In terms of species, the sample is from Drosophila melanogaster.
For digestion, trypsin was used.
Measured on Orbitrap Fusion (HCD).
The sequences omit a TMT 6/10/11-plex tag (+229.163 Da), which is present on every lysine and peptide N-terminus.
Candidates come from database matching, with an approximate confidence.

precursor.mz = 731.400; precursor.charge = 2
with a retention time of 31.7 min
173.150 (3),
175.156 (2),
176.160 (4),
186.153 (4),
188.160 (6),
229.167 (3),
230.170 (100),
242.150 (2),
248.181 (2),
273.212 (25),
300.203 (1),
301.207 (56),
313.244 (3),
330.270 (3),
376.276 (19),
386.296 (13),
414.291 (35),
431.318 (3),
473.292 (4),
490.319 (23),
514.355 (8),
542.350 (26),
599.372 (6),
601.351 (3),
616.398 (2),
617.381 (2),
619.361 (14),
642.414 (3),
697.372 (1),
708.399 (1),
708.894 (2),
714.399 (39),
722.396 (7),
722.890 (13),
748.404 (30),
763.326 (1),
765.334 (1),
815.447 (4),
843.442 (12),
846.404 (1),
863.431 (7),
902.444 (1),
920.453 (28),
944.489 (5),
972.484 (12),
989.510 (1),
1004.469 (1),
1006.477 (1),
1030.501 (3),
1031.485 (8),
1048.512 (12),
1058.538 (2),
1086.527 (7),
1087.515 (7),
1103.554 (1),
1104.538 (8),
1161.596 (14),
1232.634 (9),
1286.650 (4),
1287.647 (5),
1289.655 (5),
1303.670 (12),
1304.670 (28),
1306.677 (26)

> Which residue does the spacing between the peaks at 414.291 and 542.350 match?
With a residue mass of 128.059, glutamine (Q) matches the gap of 128.059.

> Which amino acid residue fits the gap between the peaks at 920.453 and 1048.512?
Peak-to-peak difference 128.059; matches glutamine (Q), residue mass 128.059.

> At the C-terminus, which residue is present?
The residue is lysine (K).

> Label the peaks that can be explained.
* 230.170 = intact tag
* 301.207 = b1
* 714.399 = b5
* 414.291 = b2
* 748.404 = y4
* 920.453 = y6
* 542.350 = b3
* 273.212 = a1
* 490.319 = y2
* 376.276 = y1
* 619.361 = y3
* 1161.596 = y8
* 722.890 = prec-NH3++
* 386.296 = a2
* 843.442 = b6
* 972.484 = b7
* 1048.512 = y7
* 1031.485 = y7-NH3
* 514.355 = a3
* 1086.527 = b8
* 722.396 = prec-H2O++
* 863.431 = y5
* 599.372 = b4
* 944.489 = a7
* 473.292 = y2-NH3
* 815.447 = a6
* 1030.501 = y7-H2O
* 601.351 = y3-H2O
* 242.150 = internal LQ
* 1058.538 = a8
* 697.372 = b5-NH3
* 846.404 = y5-NH3
* 902.444 = y6-H2O

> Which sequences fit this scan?
ALQGDEENK (99%)

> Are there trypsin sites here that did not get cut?
None.

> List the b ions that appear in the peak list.
b1, b2, b3, b4, b5, b6, b7 and b8.

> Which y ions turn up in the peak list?
y1, y2, y3, y4, y5, y6, y7 and y8.